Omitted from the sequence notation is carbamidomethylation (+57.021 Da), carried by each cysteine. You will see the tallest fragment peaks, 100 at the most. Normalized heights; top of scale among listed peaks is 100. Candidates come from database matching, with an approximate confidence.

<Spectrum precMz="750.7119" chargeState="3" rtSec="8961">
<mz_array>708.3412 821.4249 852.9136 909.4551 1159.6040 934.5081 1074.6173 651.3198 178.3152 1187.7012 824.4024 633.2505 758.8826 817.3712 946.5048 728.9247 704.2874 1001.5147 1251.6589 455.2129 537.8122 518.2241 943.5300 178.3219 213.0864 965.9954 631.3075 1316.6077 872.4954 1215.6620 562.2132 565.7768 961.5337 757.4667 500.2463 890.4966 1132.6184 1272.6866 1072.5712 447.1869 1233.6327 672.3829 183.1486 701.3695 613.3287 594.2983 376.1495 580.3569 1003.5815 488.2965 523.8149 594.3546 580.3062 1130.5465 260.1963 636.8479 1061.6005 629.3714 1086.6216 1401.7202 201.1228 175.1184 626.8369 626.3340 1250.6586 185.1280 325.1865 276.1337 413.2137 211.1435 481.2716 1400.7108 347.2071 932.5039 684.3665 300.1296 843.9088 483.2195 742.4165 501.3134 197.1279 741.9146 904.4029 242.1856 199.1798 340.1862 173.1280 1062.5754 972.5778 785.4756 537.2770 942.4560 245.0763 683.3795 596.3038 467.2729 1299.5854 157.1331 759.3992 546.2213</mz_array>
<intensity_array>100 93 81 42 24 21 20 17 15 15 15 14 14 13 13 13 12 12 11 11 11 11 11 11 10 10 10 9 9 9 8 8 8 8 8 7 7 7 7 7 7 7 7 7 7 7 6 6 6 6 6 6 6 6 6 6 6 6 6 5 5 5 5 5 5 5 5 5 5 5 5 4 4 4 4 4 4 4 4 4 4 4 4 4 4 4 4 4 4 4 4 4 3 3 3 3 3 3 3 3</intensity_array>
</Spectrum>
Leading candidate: ADPDYAALSLGNQILGGGGFGTR, 0.99
Modifications: none | Elemental formula: C98H152N28O33 | Precursor mass error: +2.8 ppm | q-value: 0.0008 | Precursor neutral mass: 2249.114 Da | Residues whose order the peaks leave open: A1-Y5, G11-N12, G19-T22
Identified fragments:
175.1184  y1
537.2770  y5
594.2983  y6
651.3198  y7
708.3412  y8
821.4249  y9
934.5081  y10
1062.5754  y11
1233.6327  y13
562.2132  b5
633.2505  b6
704.2874  b7
817.3712  b8
904.4029  b9
1316.6077  b13
1299.5854  b13-17
300.1296  int. GNQ
376.1495  int. PDY
413.2137  int. LGNQ
447.1869  int. PDYA
518.2241  int. PDYAA
631.3075  int. PDYAAL

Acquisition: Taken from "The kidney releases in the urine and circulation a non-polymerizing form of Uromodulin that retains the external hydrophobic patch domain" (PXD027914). Conditions of this sample: organism: Homo sapiens; method: Orbitrap Fusion Lumos, trypsin digest, EThcD. Enzyme used for proteolysis: trypsin. Fragmentation used: HCD.